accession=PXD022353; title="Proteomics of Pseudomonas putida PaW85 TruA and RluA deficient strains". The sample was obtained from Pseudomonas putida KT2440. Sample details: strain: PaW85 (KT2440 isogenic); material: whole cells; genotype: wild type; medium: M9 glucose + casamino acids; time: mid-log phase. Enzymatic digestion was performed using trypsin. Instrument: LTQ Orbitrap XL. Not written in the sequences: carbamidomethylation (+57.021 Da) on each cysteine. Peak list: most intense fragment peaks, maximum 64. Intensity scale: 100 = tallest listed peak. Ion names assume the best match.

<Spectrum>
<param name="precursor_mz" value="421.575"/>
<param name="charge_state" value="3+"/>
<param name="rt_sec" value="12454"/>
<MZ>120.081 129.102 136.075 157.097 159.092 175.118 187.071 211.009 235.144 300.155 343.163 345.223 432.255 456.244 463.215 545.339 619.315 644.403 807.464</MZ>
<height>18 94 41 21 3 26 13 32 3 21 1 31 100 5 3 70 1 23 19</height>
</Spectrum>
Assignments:
175.118  y1
345.223  y3
432.255  y4
545.339  y5
644.403  y6
807.464  y7
157.097  b2
343.163  b4
456.244  b5
129.102  a2
187.071  DA internal
300.155  DAL internal
463.215  DALY internal
136.075  imm Y
Sequence: GVDALYVLSGLR
Reliability: medium, 65%
Not ruled out: GVDALYVLSGIR - very low, 30%
I/L variants: identical fragment masses.